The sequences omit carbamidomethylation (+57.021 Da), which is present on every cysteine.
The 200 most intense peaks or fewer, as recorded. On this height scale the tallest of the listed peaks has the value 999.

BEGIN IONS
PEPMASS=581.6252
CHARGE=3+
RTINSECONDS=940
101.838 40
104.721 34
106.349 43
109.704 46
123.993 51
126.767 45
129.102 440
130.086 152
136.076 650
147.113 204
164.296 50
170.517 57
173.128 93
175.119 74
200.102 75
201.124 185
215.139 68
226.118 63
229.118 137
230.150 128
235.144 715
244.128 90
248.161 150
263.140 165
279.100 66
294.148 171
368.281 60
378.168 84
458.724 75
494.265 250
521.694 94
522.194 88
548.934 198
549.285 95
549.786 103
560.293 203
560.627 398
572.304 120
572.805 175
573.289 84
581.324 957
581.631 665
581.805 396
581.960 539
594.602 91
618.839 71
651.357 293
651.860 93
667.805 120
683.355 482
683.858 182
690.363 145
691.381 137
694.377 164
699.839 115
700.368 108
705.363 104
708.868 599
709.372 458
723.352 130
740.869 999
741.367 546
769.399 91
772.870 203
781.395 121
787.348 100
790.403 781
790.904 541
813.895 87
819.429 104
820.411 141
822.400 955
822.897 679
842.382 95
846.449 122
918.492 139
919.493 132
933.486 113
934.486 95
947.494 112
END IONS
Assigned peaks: 147.113 y1 +K, 294.148 y2 +M(ox), 494.265 y4 +SL, 694.377 y6 +SI, 618.839 y10²⁺, 683.355 y11²⁺ +E, 740.869 y12²⁺ +D, 822.400 y13²⁺ +Y, 263.140 b2 +VY, 378.168 b3 +D, 129.102 y1-H2O, 130.086 y1-NH3, 230.150 y2-CH4SO, 651.357 y11-CH4SO²⁺, 708.868 y12-CH4SO²⁺, 790.403 y13-CH4SO²⁺, 813.895 y13-NH3²⁺, 235.144 a2, 560.293 p-CH4SO³⁺, 173.128 internal SI-CO, 201.124 internal SI, 279.100 internal YD, 136.076 imm Y, 560.627 p-CH4SO³⁺+i, 651.860 y11-CH4SO²⁺+i, 683.858 y11²⁺+i, 709.372 y12-CH4SO²⁺+i, 741.367 y12²⁺+i, 790.904 y13-CH4SO²⁺+i, 822.897 y13²⁺+i
Candidate: VYDERKEESISLM(ox)K
Estimated confidence: 0.99
PTMs: oxidation on M13; Chemical formula: C74H123N19O27S; Mass error: -1.1 ppm; Explained intensity: 60%; Source protein: Structural maintenance of chromosomes protein 3 (SMC3, Q9UQE7); Observed mass: 1741.854 Da

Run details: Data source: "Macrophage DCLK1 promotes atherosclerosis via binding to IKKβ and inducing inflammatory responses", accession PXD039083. Biological source: Homo sapiens. Sample details: strain: HEK293T; material: cell lysate immunoprecipitate; genotype: Flag-DCLK1 overexpression; extract: co-immunoprecipitation. Protein digestion was performed with trypsin. How were the spectra acquired? On Q Exactive Plus, using HCD.